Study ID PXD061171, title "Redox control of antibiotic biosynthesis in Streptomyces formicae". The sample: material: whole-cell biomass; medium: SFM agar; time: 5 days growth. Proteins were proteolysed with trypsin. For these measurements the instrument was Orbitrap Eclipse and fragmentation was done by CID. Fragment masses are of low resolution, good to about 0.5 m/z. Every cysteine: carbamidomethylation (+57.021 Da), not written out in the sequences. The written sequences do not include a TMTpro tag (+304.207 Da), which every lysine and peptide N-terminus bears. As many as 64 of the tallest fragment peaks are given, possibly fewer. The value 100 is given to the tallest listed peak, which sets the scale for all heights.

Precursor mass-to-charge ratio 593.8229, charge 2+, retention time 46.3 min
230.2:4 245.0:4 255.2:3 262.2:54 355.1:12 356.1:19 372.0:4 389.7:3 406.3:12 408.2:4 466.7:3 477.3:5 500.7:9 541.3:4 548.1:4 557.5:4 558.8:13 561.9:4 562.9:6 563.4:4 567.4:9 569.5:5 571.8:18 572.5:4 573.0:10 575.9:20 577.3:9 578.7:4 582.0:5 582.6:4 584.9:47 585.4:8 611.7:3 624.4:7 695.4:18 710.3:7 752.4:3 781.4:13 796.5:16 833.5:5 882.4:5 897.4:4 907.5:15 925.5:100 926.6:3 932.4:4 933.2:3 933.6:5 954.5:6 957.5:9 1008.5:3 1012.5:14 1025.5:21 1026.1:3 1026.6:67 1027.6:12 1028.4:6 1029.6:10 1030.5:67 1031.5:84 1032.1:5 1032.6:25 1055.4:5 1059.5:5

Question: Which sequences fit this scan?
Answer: TAFATESR (99%)

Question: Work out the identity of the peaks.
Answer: 245.0 = y2-NH3, 262.2 = y2, 406.3 = b1, 477.3 = b2, 563.4 = y5, 584.9 = precursor-H2O++, 624.4 = b3, 695.4 = b4, 710.3 = y6, 781.4 = y7, 796.5 = b5, 907.5 = b6-H2O, 925.5 = b6, 926.6 = b6 isotope, 1012.5 = b7

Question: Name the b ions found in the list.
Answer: b1, b2, b3, b4, b5, b6 and b7.

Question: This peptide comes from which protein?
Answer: SyrP-like protein (KY5_0490c, A0A291Q1X4), residues 171 to 178.

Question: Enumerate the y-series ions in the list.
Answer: y2, y5, y6 and y7.

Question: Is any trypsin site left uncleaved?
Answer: No missed sites.